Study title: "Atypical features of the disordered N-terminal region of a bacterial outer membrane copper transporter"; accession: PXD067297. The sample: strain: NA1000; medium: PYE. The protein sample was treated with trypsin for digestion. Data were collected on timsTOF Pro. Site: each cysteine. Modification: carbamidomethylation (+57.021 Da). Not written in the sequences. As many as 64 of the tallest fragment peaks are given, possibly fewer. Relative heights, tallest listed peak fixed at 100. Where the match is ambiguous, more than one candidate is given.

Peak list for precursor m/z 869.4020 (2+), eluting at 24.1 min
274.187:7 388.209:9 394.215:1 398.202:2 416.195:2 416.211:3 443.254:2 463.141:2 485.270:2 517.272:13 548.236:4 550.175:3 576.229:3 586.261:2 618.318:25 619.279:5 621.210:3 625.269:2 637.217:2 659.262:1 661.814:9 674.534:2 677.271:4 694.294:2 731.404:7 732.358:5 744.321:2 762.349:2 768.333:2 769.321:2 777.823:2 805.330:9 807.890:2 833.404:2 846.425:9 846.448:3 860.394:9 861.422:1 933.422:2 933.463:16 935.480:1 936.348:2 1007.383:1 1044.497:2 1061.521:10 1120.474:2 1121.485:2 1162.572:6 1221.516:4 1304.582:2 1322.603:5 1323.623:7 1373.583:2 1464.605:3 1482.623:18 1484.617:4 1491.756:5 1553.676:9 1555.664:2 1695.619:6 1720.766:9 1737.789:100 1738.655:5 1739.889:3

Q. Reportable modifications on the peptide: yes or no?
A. No, nothing to report.

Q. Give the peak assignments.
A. 274.187 y2 | 416.195 b4 | 517.272 y5 | 550.175 int. CCTQ | 576.229 b5 | 618.318 y6 | 659.262 b6-H2O | 661.814 y12++ | 677.271 b6 | 731.404 y7 | 768.333 y14-H2O++ | 805.330 b7 | 846.425 y8 | 860.394 precursor-H2O++ | 933.463 y9 | 1007.383 b9 | 1044.497 y10-NH3 | 1061.521 y10 | 1120.474 b10 | 1121.485 b10 isotope | 1162.572 y11 | 1221.516 b11 | 1304.582 y12-H2O | 1322.603 y12 | 1464.605 b14 | 1482.623 y13 | 1553.676 y14 | 1737.789 precursor

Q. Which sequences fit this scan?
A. ALACCTQSDITGADVR, 99%